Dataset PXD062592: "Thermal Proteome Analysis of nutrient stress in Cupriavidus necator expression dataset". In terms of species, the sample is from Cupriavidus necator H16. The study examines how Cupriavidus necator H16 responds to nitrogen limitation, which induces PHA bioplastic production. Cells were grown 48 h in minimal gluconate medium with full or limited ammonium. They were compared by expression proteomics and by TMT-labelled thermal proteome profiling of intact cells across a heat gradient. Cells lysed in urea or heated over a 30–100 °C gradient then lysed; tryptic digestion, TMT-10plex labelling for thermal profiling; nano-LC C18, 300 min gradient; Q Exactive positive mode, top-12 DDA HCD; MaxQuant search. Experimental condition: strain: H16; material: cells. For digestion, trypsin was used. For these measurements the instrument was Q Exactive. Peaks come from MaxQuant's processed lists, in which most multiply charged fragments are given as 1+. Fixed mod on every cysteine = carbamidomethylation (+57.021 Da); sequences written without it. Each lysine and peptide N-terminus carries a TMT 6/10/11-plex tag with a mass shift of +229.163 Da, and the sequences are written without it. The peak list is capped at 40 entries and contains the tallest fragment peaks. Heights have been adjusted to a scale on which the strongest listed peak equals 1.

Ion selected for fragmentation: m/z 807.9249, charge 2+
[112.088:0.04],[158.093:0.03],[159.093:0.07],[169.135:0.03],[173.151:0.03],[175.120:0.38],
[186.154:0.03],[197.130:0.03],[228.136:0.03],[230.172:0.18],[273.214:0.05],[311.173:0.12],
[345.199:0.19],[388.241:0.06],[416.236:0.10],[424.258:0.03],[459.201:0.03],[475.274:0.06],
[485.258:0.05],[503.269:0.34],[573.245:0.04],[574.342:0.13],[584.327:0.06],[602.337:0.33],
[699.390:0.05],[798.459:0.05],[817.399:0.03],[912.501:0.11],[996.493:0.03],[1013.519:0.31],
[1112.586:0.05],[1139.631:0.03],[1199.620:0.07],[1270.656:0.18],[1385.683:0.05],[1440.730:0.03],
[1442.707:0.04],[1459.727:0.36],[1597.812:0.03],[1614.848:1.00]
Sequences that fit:
- DASVPVNINWDR | secure, 99%
Mods: only the fixed ones
Error: -0.8 ppm
Bond coverage: 9 of 11
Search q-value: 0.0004
Protein's organism: Cupriavidus necator
Peak labels:
[112.088:0.04] immonium R-NH3,[158.093:0.03] y1-NH3,[159.093:0.07] immonium W,[169.135:0.03] int. VP-CO,[173.151:0.03] ?,[175.120:0.38] y1,
[186.154:0.03] ?,[197.130:0.03] int. VP,[228.136:0.03] int. NI,[230.172:0.18] whole tag,[273.214:0.05] ?,[311.173:0.12] int. PVN,
[345.199:0.19] b1,[388.241:0.06] a2,[416.236:0.10] b2,[424.258:0.03] int. PVNI,[459.201:0.03] y3-NH3,[475.274:0.06] a3,
[485.258:0.05] b3-H2O,[503.269:0.34] b3,[573.245:0.04] y4-NH3,[574.342:0.13] a4,[584.327:0.06] b4-H2O,[602.337:0.33] b4,
[699.390:0.05] b5,[798.459:0.05] b6,[817.399:0.03] y6,[912.501:0.11] b7,[996.493:0.03] y8-NH3,[1013.519:0.31] y8,
[1112.586:0.05] y9,[1139.631:0.03] b9,[1199.620:0.07] y10,[1270.656:0.18] y11,[1385.683:0.05] ?,[1440.730:0.03] b11,
[1442.707:0.04] ?,[1459.727:0.36] ?,[1597.812:0.03] ?,[1614.848:1.00] parent